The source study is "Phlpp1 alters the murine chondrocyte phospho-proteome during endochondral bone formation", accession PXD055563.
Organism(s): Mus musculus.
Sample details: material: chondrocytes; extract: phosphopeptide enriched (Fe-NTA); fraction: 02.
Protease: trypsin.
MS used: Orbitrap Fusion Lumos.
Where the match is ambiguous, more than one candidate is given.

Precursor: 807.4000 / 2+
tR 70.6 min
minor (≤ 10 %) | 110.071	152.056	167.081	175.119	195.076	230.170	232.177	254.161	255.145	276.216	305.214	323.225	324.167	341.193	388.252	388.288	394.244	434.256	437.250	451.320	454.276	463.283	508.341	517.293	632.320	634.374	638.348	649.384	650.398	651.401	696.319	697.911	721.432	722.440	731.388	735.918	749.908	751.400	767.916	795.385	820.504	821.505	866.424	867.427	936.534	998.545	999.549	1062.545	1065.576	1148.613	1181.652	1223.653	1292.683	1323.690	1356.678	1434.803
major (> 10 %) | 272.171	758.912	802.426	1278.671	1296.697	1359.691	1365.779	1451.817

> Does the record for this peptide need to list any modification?
Yes, as follows: a TMTpro tag on the N-terminus, oxidation on M1 and phosphorylation on S9.

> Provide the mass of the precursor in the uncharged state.
The calculation (m/z − 1.00728) × 2 returns 1612.785 Da.

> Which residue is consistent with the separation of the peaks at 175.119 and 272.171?
Peak-to-peak difference 97.052; matches proline (P), residue mass 97.053.

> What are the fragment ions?
175.12 is y1; 272.17 is y2; 696.32 is b3; 795.39 is b4; 866.42 is b5; 1062.55 is b7; 254.16 is y2-H2O; 255.15 is y2-NH3; 341.19 is y3-H3PO4; 454.28 is y4-H3PO4; 650.40 is y6-H3PO4; 721.43 is y7-H3PO4; 820.50 is y8-H3PO4; 517.29 is b2-CH4SO; 632.32 is b3-CH4SO; 731.39 is b4-CH4SO; 802.43 is b5-CH4SO; 998.55 is b7-CH4SO; 305.21 is intact tag; 867.43 is b5 13C

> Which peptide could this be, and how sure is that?
(tmtpro)-M(ox)EDVAPVLS(ph)PR, probability 99%

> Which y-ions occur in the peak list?
y1 and y2.

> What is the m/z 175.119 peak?
That peak, m/z 175.119, is y1: the last residue (R), charge 1+.

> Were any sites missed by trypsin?
Zero.